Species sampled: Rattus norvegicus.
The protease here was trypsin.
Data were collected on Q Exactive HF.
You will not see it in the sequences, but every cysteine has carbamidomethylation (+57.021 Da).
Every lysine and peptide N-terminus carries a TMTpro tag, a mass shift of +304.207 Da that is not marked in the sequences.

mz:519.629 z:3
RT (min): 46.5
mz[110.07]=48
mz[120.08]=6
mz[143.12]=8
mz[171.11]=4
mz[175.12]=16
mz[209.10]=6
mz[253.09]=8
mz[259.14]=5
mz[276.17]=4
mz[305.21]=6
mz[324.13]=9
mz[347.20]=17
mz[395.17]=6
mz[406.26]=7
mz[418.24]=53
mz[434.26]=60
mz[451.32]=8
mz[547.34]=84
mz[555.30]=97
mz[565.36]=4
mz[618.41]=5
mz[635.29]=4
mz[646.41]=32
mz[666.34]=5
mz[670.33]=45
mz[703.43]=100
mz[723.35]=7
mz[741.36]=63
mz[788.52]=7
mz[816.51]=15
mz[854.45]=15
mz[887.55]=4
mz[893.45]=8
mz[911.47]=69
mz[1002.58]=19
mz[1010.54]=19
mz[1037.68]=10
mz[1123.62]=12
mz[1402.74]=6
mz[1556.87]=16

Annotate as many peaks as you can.
175.12 y1, 276.17 y2, 347.20 y3, 418.24 y4, 555.30 y5, 670.33 y6, 741.36 y7, 854.45 y8, 911.47 y9, 1010.54 y10, 1123.62 y11, 434.26 b1, 547.34 b2, 646.41 b3, 703.43 b4, 816.51 b5, 887.55 b6, 1002.58 b7, 259.14 y2-NH3, 723.35 y7-H2O, 893.45 y9-H2O, 406.26 a1, 618.41 a3, 788.52 a5, 1556.87 p, 143.12 internal GL-CO, 171.11 internal GL, 209.10 internal HA, 253.09 internal DH, 324.13 internal ADH, 395.17 internal ADHA, 110.07 immonium H, 305.21 whole tag

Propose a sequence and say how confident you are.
{"ELVGLADHAATR": 0.99}

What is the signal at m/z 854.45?
The ion observed at m/z 854.45 is y8. It represents the last 8 residues (LADHAATR), charge 1+.

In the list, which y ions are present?
y1, y2, y3, y4, y5, y6, y7, y8, y9, y10 and y11.

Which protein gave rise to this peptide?
Transmembrane protein 151A (Tmem151a, M0RAG0), residues 432 to 443.